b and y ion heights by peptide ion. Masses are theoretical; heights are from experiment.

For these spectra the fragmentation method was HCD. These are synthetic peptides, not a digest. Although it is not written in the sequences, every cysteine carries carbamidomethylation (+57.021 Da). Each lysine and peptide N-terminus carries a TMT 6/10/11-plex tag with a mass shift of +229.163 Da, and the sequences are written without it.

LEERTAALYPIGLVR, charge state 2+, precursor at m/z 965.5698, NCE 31
175.119 93 y1+
274.187 7 y2+
343.254 14 b1+
444.293 7 y4+
472.297 21 b2+
601.339 18 b3+
638.859 11 b9++
654.430 7 y6+
665.404 39 y12++
687.385 11 b10++
729.925 100 y13++
743.927 11 b11++
757.441 14 b4+
772.438 29 b12++
817.493 11 y7+
828.980 39 b13++
878.514 46 b14++
1072.651 18 y10+
1113.646 11 b8+
1173.699 36 y11+
1276.710 29 b9+
1329.800 18 y12+
1458.843 18 y13+

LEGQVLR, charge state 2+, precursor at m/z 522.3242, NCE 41
175.119 76 y1+
288.203 7 y2+
343.254 18 b1+
387.271 4 y3+
472.297 21 b2+
515.330 2 y4+
529.318 22 b3+
572.352 34 y5+
657.377 100 b4+
701.394 18 y6+
756.445 32 b5+

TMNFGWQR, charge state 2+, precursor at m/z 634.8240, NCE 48
175.119 100 y1+
303.178 13 y2+
331.218 59 b1+
462.258 41 b2+
489.257 4 y3+
546.278 7 y4+
576.301 82 b3+
693.347 5 y5+
723.370 19 b4+
780.391 23 b5+
807.390 3 y6+

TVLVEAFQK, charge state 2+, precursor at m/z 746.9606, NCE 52
331.218 100 b1+
376.276 16 y1+
430.286 68 b2+
504.334 5 y2+
543.370 42 b3+
642.439 11 b4+
651.403 2 y3+
722.440 2 y4+
771.481 8 b5+
842.518 1 b6+